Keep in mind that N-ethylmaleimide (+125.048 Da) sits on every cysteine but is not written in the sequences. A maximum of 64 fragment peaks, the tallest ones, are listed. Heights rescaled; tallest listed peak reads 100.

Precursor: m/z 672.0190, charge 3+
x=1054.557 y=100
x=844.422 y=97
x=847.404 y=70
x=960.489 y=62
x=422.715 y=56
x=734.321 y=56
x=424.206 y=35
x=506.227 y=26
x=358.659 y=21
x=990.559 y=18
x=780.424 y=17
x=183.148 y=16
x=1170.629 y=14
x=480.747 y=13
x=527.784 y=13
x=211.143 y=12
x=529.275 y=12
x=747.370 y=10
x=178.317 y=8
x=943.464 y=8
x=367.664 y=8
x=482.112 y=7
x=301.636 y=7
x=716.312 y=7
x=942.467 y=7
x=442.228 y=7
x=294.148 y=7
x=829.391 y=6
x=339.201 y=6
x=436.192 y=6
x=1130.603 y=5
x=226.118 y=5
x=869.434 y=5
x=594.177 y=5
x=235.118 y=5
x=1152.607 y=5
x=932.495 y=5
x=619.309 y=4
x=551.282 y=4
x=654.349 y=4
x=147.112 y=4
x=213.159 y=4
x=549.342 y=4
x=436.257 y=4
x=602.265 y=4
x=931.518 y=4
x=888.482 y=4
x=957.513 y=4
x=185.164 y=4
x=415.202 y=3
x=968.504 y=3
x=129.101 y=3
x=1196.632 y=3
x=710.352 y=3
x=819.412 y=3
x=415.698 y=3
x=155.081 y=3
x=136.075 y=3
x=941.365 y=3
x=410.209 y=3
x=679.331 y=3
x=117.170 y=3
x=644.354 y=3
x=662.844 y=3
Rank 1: HPSNPSNLLPLPGALPDM(ox)K
Posterior probability: 0.99
Modifications: oxidation on M18; Mass error: -0.1 ppm; Share of listed intensity explained: 90%; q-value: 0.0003; Order not shown by the fragments: H1-P2, S3-N4, P5-N7, G13-A14, P16-D17
Explained peaks: 129.101 y1-H2O+, 147.112 y1+, 155.081 int(PG), 183.148 int(LP-CO), 211.143 int(LP), 226.118 int(PGA), 235.118 b2+, 294.148 y2+, 301.636 b6-H2O++, 339.201 int(LPGA), 358.659 b7-H2O++, 367.664 b7++, 415.202 b8-H2O++, 422.715 y8++, 424.206 b8++, 436.192 b4+, 436.257 int(PLPGA), 442.228 y4-CH4SO+, 480.747 b9++, 506.227 y4+, 527.784 y10++, 529.275 b10++, 549.342 int(PLPGAL), 551.282 int(PGALPD), 602.265 b6-H2O+, 619.309 y5+, 716.312 b7-H2O+, 734.321 b7+, 747.370 y7+, 780.424 y8-CH4SO+, 819.412 a8+, 829.391 b8-H2O+, 844.422 y8+, 847.404 b8+, 932.495 a9+, 943.464 b9-NH3+, 957.513 y9+, 960.489 b9+, 990.559 y10-CH4SO+, 1054.557 y10+, 1152.607 b11-H2O+, 1170.629 b11+

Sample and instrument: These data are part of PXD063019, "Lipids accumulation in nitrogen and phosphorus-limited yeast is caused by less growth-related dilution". Species in the dataset: Yarrowia lipolytica and Rhodotorula toruloides. Recorded for this sample: strain: IFO0880; material: cells; method: label-free data-dependent acquisition, Orbitrap Fusion Lumos. Enzymatic digestion was performed using trypsin. Tandem mass spectra were obtained by HCD.